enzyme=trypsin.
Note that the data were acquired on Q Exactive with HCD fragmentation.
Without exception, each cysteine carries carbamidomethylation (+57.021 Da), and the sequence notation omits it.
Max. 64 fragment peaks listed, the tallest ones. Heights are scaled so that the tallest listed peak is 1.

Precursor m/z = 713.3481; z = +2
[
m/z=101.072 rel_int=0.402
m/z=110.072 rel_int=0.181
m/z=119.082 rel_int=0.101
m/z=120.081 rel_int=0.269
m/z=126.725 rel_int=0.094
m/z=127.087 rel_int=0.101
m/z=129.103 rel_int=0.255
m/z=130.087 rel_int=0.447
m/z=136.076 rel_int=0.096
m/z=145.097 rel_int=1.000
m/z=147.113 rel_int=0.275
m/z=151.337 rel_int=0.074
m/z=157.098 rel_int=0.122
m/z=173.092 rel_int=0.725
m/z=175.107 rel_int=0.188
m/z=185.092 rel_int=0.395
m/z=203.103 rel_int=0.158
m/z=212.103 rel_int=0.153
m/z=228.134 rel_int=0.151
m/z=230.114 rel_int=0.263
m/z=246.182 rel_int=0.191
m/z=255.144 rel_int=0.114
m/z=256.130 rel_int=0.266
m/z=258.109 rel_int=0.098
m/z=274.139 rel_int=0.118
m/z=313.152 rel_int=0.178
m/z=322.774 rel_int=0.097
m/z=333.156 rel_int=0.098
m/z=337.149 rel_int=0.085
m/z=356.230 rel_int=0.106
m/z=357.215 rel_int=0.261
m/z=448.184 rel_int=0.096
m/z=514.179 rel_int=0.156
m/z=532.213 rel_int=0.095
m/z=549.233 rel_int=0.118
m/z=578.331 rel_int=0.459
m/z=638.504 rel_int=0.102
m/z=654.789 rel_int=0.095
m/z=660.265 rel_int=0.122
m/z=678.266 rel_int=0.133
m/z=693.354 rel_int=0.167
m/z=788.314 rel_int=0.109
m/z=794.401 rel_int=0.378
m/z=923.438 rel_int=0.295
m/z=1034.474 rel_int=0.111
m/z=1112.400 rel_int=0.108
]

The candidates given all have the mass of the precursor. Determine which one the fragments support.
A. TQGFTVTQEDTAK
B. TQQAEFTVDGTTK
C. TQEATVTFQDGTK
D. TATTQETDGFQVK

Candidate D. Count of matched b and y ions: 2 for A, 2 for B, 2 for C and 8 for D.

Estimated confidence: 0.99
Peak annotations: 101.072 -> imm Q; 120.081 -> imm F; 129.103 -> y1-H2O; 130.087 -> y1-NH3; 145.097 -> a2; 147.113 -> y1; 173.092 -> b2; 175.107 -> internal-TT-CO; 185.092 -> internal-TT-H2O; 203.103 -> internal-TT; 212.103 -> internal-TQ-H2O; 228.134 -> internal-QV; 230.114 -> internal-TQ; 246.182 -> y2; 256.130 -> b3-H2O; 258.109 -> internal-QE; 274.139 -> b3; 333.156 -> internal-GFQ; 356.230 -> y3-H2O; 357.215 -> y3-NH3; 448.184 -> internal-DGFQ; 578.331 -> y5; 693.354 -> y6; 794.401 -> y7; 923.438 -> y8; 1034.474 -> y9-NH3